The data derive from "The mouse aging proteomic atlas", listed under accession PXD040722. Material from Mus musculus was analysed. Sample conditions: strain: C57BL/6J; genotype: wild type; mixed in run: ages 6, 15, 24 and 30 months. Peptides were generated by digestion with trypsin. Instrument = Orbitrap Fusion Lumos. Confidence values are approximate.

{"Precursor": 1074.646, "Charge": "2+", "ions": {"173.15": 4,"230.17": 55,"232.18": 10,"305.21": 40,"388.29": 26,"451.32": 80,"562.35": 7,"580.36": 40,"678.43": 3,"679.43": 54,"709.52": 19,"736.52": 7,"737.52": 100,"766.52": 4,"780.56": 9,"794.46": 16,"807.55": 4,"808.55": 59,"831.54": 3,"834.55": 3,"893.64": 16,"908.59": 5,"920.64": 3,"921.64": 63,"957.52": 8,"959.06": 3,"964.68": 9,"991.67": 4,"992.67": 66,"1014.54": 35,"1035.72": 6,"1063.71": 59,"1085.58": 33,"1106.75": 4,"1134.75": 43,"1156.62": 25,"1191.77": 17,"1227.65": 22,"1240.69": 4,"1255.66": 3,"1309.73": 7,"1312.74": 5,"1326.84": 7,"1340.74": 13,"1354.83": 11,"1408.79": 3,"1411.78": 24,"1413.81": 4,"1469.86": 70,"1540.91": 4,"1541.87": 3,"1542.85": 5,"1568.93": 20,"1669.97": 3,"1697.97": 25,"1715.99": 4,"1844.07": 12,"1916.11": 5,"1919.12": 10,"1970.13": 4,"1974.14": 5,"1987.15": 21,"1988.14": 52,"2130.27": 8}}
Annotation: {"451.32": "y1", "580.36": "y2", "679.43": "y3", "794.46": "y4", "957.52": "y5", "1014.54": "y6", "1085.58": "y7", "1156.62": "y8", "1227.65": "y9", "1340.74": "y10", "1411.78": "y11", "737.52": "b1", "808.55": "b2", "921.64": "b3", "992.67": "b4", "1063.71": "b5", "1134.75": "b6", "1191.77": "b7", "1354.83": "b8", "1469.86": "b9", "1568.93": "b10", "1697.97": "b11", "562.35": "y2-H2O", "709.52": "a1", "780.56": "a2", "893.64": "a3", "964.68": "a4", "1035.72": "a5", "1106.75": "a6", "1326.84": "a8", "1669.97": "a11", "305.21": "cleaved tag"}
Candidates, best first:
  [TMTpro]-K[TMTpro]ALAAAGYDVEK[TMTpro] (0.99)
Formula: C79[13C]21H165N17[15N]6O27
Matched intensity: 78%
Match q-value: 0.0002
Residues whose order the peaks leave open: none